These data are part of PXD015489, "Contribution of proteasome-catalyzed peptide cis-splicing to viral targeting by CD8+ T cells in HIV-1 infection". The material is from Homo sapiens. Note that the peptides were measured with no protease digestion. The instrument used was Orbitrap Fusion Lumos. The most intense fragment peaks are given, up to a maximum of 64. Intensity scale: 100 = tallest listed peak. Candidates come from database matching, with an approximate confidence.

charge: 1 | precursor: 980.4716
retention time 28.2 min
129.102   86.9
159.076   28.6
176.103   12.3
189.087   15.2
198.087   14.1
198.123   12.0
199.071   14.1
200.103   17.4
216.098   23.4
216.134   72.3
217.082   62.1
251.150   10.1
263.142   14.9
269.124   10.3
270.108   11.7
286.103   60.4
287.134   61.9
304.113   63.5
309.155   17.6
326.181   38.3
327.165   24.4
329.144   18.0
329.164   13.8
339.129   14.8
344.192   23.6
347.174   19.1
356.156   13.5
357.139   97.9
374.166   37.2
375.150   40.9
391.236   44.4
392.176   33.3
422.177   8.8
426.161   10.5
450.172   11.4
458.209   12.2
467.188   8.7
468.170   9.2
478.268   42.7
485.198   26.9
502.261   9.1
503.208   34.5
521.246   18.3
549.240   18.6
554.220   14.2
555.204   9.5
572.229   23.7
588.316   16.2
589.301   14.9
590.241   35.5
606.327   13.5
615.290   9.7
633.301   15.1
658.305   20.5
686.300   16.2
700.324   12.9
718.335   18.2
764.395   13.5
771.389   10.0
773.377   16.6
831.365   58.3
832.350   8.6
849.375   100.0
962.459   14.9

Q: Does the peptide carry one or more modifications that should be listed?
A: No, there is none to report.

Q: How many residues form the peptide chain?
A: Its length is 9 residues.

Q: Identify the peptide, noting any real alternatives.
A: SESAQSKML [almost certain]

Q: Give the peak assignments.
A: 159.08 is SA internal | 189.09 is a2 | 198.09 is QS-18 internal | 198.12 is SK-18 internal | 200.10 is AQ internal | 216.10 is QS internal | 216.13 is SK internal | 217.08 is b2 | 263.14 is y2 | 269.12 is SAQ-18 internal | 287.13 is SAQ internal | 304.11 is b3 | 326.18 is QSK-18 internal | 329.16 is SKM-18 internal | 344.19 is QSK internal | 347.17 is SKM internal | 357.14 is b4-18 | 374.17 is SAQS internal | 375.15 is b4 | 391.24 is y3 | 478.27 is y4 | 485.20 is b5-18 | 503.21 is b5 | 572.23 is b6-18 | 588.32 is y5-18 | 589.30 is y5-17 | 590.24 is b6 | 606.33 is y5 | 700.32 is b7-18 | 718.34 is b7 | 764.40 is y7 | 831.37 is b8-18 | 832.35 is b8-17 | 849.38 is b8 | 962.46 is precursor-18